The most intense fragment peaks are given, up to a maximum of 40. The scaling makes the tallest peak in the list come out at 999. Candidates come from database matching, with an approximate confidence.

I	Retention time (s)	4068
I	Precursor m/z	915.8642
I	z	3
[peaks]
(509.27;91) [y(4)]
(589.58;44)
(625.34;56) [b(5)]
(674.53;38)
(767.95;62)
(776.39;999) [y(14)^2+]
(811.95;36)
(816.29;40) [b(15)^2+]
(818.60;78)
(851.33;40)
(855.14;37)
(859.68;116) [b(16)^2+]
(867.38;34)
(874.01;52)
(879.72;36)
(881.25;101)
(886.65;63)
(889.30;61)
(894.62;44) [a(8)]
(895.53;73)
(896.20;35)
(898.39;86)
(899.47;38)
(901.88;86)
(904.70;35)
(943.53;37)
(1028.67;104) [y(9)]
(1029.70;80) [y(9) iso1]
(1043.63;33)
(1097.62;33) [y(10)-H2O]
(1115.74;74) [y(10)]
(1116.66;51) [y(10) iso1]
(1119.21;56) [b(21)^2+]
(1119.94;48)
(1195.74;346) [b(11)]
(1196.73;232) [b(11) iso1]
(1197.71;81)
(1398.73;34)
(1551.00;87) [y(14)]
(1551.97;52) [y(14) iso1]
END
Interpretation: (carb)-SKRPIPISTTAPPIQSPLPVIPHQK
Confidence in the match: 20%
Next best: SK(carb)RPIPISTTAPPIQSPLPVIPHQK (15%)
Same sequence; the site is what is uncertain.
Measured neutral mass: 2744.571 Da

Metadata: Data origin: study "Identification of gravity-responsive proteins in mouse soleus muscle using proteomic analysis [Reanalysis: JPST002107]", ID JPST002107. The origin of the sample is Mus musculus. Proteins were subjected to digestion with trypsin. Spectra from LTQ Orbitrap Elite. Low-resolution MS/MS; allow 0.5 m/z on fragment masses.